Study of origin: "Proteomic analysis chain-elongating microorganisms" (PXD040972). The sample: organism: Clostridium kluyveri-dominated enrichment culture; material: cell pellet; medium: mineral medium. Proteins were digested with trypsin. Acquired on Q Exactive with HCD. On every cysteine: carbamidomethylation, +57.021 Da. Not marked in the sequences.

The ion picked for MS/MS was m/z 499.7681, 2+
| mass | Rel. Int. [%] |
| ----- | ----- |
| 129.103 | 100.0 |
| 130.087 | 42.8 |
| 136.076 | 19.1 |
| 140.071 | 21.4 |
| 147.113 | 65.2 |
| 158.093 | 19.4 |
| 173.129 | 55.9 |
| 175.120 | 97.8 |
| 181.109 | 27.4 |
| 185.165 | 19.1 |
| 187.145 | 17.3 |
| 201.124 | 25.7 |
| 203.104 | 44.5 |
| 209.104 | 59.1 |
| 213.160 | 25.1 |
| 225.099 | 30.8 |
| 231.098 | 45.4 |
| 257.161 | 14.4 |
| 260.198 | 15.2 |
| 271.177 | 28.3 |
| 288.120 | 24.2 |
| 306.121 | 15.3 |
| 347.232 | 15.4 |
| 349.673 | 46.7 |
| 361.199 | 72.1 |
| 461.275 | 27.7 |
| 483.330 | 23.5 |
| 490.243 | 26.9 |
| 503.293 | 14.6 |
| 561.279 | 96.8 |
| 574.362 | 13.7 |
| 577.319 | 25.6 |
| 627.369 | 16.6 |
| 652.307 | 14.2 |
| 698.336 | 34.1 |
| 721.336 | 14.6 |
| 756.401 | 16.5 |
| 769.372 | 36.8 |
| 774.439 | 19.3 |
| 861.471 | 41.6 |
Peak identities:
- 129.103: y1-H2O+
- 130.087: y1-NH3+
- 147.113: y1+
- 225.099: b2+
- 260.198: y2+
- 288.120: int. SEA
- 347.232: y3+
- 461.275: y5+
- 574.362: y6+
- 652.307: b7+
- 721.336: b8-H2O+
- 774.439: y8+
- 861.471: y9+
Best match: HSEAIGGSLK, firm, 99%
Modifications: none
Formula: C42H71N13O15
Calculated mass: 997.5193 Da
Cleavages seen: 7 of 9
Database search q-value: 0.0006